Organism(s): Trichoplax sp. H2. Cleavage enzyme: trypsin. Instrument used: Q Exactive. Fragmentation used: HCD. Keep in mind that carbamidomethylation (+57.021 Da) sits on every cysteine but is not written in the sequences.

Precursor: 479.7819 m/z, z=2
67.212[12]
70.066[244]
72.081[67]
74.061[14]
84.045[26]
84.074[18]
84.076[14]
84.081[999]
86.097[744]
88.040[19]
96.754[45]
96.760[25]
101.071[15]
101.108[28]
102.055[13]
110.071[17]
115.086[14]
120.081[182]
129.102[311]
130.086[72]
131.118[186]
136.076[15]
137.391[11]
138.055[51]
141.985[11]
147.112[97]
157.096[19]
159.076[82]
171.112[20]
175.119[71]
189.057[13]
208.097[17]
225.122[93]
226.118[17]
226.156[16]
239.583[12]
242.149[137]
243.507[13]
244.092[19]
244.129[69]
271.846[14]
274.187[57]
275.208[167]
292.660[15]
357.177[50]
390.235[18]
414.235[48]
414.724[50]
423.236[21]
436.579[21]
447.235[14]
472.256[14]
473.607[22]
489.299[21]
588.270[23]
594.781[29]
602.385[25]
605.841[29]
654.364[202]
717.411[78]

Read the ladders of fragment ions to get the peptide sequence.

The 2+ precursor ion, m/z 479.7819, has neutral mass 957.549 Da.

y ions: C-terminus first, starting mass water plus a proton (19.018):
y1 147.112: +128.094 = K
y2 275.208: +128.096 = K
y3 390.235: +115.027 = D
y4 489.299: +99.064 = V
y5 602.385: +113.086 = L/I
y6 717.411: +115.026 = D
The last y ion falls 241.15 short of MH+, which corresponds to a gap that may be L/I + Q (this step gives no order)

Series: b; read from: N-terminus; start: a proton (1.007):
b2 242.149: +241.142 = a gap that may be L/I + Q (this step gives no order)
b3 357.177: +115.028 = D

These steps get as far as <gap 241.142>DLVDKK, leaving the gaps open. L stands for leucine or isoleucine, which have the same mass.

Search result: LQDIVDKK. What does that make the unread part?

LQ weighs 241.143, for the gap of 241.142.
Its calculated mass is 957.549 Da, and the precursor gives 957.549.

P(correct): 99%
Interpreted peaks: 72.08 = immonium V | 84.05 = immonium Q-NH3 | 84.08 = immonium K-NH3 | 86.10 = immonium L/I | 88.04 = immonium D | 101.07 = immonium Q | 101.11 = immonium K | 129.10 = y1-H2O | 130.09 = y1-NH3 | 147.11 = y1 | 225.12 = b2-NH3 | 242.15 = b2 | 275.21 = y2 | 357.18 = b3 | 390.24 = y3 | 414.24 = y7-H2O++ | 414.72 = y7-NH3++ | 423.24 = y7++ | 489.30 = y4 | 602.39 = y5 | 717.41 = y6